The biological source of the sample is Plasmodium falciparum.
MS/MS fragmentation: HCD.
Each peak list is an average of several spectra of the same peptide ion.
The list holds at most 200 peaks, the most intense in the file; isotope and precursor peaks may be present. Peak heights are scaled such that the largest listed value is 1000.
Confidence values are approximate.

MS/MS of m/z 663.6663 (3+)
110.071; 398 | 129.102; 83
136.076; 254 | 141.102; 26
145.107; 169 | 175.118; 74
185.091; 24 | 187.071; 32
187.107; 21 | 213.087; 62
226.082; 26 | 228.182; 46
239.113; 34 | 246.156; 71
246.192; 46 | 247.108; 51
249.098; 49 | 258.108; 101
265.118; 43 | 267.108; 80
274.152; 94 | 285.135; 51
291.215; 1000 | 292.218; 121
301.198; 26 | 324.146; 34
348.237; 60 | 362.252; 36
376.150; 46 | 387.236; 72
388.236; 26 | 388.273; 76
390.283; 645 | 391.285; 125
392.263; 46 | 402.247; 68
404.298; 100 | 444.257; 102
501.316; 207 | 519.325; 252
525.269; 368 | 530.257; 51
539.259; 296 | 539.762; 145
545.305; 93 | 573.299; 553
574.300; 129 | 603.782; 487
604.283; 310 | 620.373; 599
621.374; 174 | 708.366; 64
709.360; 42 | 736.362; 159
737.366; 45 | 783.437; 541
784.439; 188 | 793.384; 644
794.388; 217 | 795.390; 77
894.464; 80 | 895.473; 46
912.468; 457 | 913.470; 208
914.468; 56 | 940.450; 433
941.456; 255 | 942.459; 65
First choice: [iTRAQ4plex]-ELGEYGFHEYTEVK[iTRAQ4plex]
P(correct): 99%
Elemental formula: C86[13C]6H133N19[15N]2O28; Monoisotopic mass: 1987.9771 Da; Intensity explained: 91%; Bonds covered: 13 of 13
Interpreted peaks: 291.215 y1, 390.283 y2, 519.325 y3, 620.373 y4, 783.437 y5, 525.269 y7(2+), 274.152 b1, 387.236 b2, 444.257 b3, 573.299 b4, 736.362 b5, 793.384 b6, 940.450 b7, 539.259 b8(2+), 603.782 b9(2+), 501.316 y3-H2O, 894.464 y6-H2O, 530.257 b8-H2O(2+), 246.156 a1, 545.305 a4, 708.366 a5, 912.468 a7, 187.071 int. GE, 239.113 int. HE-CO, 247.108 int. YT-H2O, 249.098 int. HE-H2O, 265.118 int. YT, 267.108 int. HE, 285.135 int. FH, 110.071 imm(H), 136.076 imm(Y), 145.107 tag ion, 292.218 y1+i, 388.236 b2+i, 391.285 y2+i, 539.762 b8(2+)+i, 574.300 b4+i, 604.283 b9(2+)+i, 621.374 y4+i, 709.360 a5+i, 737.366 b5+i, 784.439 y5+i, 794.388 b6+i, 795.390 b6+2i, 895.473 y6-H2O+i, 913.470 a7+i, 914.468 a7+2i, 941.456 b7+i, 942.459 b7+2i